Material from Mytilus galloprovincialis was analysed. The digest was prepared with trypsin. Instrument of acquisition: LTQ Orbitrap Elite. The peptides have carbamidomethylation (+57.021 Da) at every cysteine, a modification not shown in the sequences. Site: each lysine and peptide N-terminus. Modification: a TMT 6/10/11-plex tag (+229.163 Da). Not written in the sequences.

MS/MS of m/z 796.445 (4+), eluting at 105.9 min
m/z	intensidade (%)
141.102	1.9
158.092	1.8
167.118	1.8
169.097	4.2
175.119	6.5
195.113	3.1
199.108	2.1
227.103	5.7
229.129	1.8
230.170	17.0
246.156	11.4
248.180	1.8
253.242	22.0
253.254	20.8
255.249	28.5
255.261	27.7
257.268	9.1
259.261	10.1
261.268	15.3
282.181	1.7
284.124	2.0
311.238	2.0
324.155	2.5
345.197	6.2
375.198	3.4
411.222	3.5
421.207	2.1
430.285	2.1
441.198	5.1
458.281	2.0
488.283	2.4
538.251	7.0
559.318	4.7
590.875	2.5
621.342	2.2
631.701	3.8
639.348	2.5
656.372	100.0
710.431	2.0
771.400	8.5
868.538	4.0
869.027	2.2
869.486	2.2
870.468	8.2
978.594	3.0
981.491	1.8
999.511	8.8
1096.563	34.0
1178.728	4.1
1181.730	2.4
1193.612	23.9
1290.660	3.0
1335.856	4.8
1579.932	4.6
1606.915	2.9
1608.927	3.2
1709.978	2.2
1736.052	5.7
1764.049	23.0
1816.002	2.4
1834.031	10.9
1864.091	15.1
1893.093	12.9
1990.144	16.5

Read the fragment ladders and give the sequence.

A neutral mass of 3181.751 Da follows from the precursor at m/z 796.445 with charge 4+.

y ions read from the C-terminal end; the starting point is water plus a proton (19.018):
y1 175.119: +156.101 = R
y2 246.156: +71.037 = A
y3 375.198: +129.042 = E
y4 488.283: +113.085 = L/I
y5 559.318: +71.035 = A
y6 656.372: +97.054 = P
y7 771.400: +115.028 = D
y8 870.468: +99.068 = V
y9 999.511: +129.043 = E
y10 1096.563: +97.052 = P
y11 1193.612: +97.049 = P
y12 1290.660: +97.048 = P
MH+ - last y ion: 1892.10 = an unread stretch

From a start of one proton (1.007), the b ions read from the N-terminal end:
b1 345.197: +344.190 = D with the terminal +229.16
b2 458.281: +113.084 = L/I
b3 621.342: +163.061 = Y
b4 978.594: +357.252 = K(+229.16)
b5 1335.856: +357.262 = K(+229.16)
b(n) 1764.049: +428.193 = an unread stretch
b(n) 1893.093: +129.044 = E
b(n) 1990.144: +97.051 = P

From these steps alone: DLYKK[428.193 Da]EPPPEVDPALEAR. Leu and Ile weigh the same, so both are written L.

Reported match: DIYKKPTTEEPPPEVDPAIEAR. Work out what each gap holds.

Gap 428.193 -> PTTE (428.191)
Its calculated mass is 3181.748 Da, and the precursor gives 3181.751.

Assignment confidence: firm, 99%
Peak assignments:
mz,ion
656.372,y6
1096.563,y10
1193.612,y11
1764.049,b9
230.170,tag ion
1990.144,b11
1893.093,b10
246.156,y2
999.511,y9
771.400,y7
870.468,y8
538.251,internal-PPEVD
175.119,y1
345.197,b1
1736.052,a9
227.103,internal-EP
441.198,internal-PEVD
1335.856,b5
559.318,y5
169.097,internal-PA
631.701,b10³⁺
411.222,internal-PAIE
375.198,y3
195.113,internal-PP
1290.660,y12
978.594,b4
324.155,internal-EPP
639.348,y6-NH3
488.283,y4
621.342,b3
430.285,a2
199.108,internal-PT
421.207,internal-EPPP
284.124,internal-DPA
458.281,b2
141.102,internal-PA-CO
229.129,y2-NH3
167.118,internal-PP-CO
158.092,y1-NH3
981.491,y9-H2O
282.181,internal-PAI